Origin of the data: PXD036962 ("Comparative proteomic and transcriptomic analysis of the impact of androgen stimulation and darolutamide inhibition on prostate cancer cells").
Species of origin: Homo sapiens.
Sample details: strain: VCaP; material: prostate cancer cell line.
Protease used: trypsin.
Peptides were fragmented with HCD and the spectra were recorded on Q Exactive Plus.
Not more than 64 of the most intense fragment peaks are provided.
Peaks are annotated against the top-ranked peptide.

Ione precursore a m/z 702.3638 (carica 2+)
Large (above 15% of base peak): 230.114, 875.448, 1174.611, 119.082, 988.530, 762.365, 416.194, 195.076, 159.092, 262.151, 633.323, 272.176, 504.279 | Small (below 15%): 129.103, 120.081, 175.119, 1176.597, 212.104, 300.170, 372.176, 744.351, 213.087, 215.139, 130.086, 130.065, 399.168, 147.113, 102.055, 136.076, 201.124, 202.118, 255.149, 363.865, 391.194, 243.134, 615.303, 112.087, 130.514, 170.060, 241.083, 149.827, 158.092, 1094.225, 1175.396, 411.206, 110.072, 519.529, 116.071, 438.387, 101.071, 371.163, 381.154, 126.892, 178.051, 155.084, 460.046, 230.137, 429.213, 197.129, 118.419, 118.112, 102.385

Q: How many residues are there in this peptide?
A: 11 residues long.

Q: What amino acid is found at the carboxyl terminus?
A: R, arginine.

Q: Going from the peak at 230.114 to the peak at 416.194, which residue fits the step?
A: The gap amounts to 186.080; the matching residue is tryptophan (W) at residue mass 186.079.

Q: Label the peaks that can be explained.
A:
- y1+ +R, 175.119
- y2+ +S, 262.151
- y3+ +E, 391.194
- y4+ +I, 504.279
- y5+ +E, 633.323
- y6+ +E, 762.365
- y7+ +L, 875.448
- y8+ +I, 988.530
- y9+ +W, 1174.611
- b2+ +TQ, 230.114
- b3+ +W, 416.194
- y1-NH3+, 158.092
- y6-H2O+, 744.351
- b2-H2O+, 212.104
- b2-NH3+, 213.087
- b3-NH3+, 399.168
- a2+, 202.118
- int(LE-CO), 215.139
- int(LE), 243.134
- int(WI-CO), 272.176
- int(WI), 300.170
- int(LEE), 372.176
- Imm-Q, 101.071
- Imm-E, 102.055
- Imm-R-NH3, 112.087
- Imm-W, 159.092

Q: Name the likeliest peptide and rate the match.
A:
1. TQWILEEIESR | 99%

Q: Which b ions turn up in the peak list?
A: b2 and b3.

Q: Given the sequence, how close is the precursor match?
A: A theoretical m/z of 702.3619 puts the error at +2.7 ppm.

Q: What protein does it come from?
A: Intron Large complex component GCFC2 (GCFC2, P16383), residues 398 to 408.